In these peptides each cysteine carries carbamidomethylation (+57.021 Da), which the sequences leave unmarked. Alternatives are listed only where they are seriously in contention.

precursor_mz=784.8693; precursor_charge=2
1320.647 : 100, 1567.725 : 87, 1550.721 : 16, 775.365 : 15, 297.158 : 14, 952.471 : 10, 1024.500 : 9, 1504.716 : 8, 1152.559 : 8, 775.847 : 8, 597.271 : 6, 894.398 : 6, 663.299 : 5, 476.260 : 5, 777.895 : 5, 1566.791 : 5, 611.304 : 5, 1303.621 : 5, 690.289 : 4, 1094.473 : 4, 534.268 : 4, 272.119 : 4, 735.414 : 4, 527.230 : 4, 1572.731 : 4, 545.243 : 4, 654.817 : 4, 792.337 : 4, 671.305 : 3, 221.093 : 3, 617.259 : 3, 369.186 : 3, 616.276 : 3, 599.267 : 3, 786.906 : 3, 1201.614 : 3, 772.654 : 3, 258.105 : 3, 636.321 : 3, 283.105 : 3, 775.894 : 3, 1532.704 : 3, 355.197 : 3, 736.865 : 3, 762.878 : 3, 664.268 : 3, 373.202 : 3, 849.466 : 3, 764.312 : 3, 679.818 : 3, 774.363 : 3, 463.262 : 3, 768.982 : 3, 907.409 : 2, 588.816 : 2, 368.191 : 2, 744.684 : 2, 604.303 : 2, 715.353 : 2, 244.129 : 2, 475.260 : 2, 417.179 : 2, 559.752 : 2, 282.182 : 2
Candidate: M[Oxidation]TPAQAGCFLMGLR
Assignment confidence: probable
Formula: C66H109N19O19S3; Monoisotopic mass: 1567.7309 Da; Explained intensity: 31%; Bonds covered: 5 of 13; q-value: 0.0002; Organism: Akkermansia muciniphila; Observed mass: 1567.724 Da; Residues the ladder does not order: M1-T2, P3-A4, G7-L10, M11-R14
Matched peaks:
* 476.26 = y4
* 1024.50 = y9
* 1152.56 = y10
* 1320.65 = y12
* 417.18 = b4
* 616.28 = b6
* 1303.62 = y12-NH3
* 527.23 = b5-H2O
* 221.09 = a2
* 368.19 = int. PAQA

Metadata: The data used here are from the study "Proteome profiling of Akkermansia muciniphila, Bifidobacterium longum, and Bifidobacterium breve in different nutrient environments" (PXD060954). The material is from Akkermansia muciniphila ATCC BAA-835. The sample: strain: ATCC BAA-835; treatment: monoculture; medium: BHI base medium; material: cell pellet; time: 24 h. Proteolysis: trypsin. MS used: timsTOF Pro.